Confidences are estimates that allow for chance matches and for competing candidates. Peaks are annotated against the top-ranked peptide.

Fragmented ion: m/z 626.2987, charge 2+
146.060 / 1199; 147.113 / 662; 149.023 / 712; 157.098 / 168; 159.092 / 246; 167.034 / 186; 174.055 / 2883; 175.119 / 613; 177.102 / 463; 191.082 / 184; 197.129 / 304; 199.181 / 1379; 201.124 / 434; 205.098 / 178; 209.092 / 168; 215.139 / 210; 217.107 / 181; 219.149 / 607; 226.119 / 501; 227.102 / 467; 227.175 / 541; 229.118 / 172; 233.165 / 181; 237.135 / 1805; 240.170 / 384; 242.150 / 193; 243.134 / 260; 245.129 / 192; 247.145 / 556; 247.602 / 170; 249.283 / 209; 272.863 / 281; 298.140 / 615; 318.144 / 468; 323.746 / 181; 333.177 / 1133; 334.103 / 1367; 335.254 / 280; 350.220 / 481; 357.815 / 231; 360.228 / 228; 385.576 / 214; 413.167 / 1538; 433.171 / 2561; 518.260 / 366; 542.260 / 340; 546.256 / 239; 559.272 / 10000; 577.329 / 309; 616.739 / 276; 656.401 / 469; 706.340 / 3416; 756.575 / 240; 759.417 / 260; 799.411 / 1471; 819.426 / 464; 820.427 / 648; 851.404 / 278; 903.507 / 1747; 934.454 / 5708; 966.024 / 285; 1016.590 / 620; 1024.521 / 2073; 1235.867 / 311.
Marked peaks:
- y1, 147.11
- y3, 333.18
- y5, 559.27
- y6, 706.34
- y7, 819.43
- y8, 934.45
- b2, 318.14
- b3, 433.17
- b4, 546.26
- a4, 518.26
- internal DL-CO, 201.12
- internal PE-H2O, 209.09
- internal PE, 227.10
- internal DL, 229.12
- internal FP, 245.13
- internal PEA, 298.14
- internal W[Dioxidation]D, 334.10
- internal PEAD, 413.17
- imm W, 159.09
Rank 1: VW[Dioxidation]DLFPEADK (0.90)
PTMs: dioxidation on W2
Share of listed intensity explained: 54%
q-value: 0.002
Source protein: Eukaryotic translation initiation factor 3 subunit C (Eif3c, Q8R1B4)

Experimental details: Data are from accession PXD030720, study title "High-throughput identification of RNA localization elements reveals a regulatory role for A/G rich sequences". The sample was prepared from Mus musculus. Sample conditions: material: RNA pull-down eluate from differentiated neuronal cell lysate; extract: desthiobiotinylated RNA affinity purification. Cleaved with trypsin. Spectra from Q Exactive HF. The peak lists were processed by MaxQuant, which moves fragments of known charge to their 1+ m/z.